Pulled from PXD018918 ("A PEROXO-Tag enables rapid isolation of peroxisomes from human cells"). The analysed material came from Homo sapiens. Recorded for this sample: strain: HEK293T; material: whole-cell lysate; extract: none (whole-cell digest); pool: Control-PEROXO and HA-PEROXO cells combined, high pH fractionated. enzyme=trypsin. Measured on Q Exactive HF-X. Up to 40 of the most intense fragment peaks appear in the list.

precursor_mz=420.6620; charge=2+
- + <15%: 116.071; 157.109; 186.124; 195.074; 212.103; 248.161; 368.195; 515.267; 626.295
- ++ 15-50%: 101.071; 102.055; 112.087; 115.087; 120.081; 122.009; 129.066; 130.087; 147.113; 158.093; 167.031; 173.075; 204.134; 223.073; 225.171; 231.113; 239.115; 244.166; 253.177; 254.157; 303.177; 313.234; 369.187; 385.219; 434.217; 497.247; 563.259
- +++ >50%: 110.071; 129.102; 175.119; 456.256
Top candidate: C(mmts)QEMGAR (high, 95%)
PTMs: methylthio (MMTS) blocking on C1; Molecular formula: C30H53N11O11S3; Mass error: +0.8 ppm; Explained intensity: 27%; Cleavages seen: 4 of 6; From protein: Valine--tRNA ligase, mitochondrial (VARS2, Q5ST30); Position in protein: 484-490; Species: Homo sapiens; Measured neutral mass: 839.309 Da; Residues whose order the peaks leave open: C1-Q2, G5-A6
Fragment matches:
y1: 175.119
y3: 303.177
y4: 434.217
y5: 563.259
y1-H2O: 157.109
y1-NH3: 158.093
a1: 122.009
Imm-Q: 101.071
Imm-E: 102.055
Imm-R-NH3: 112.087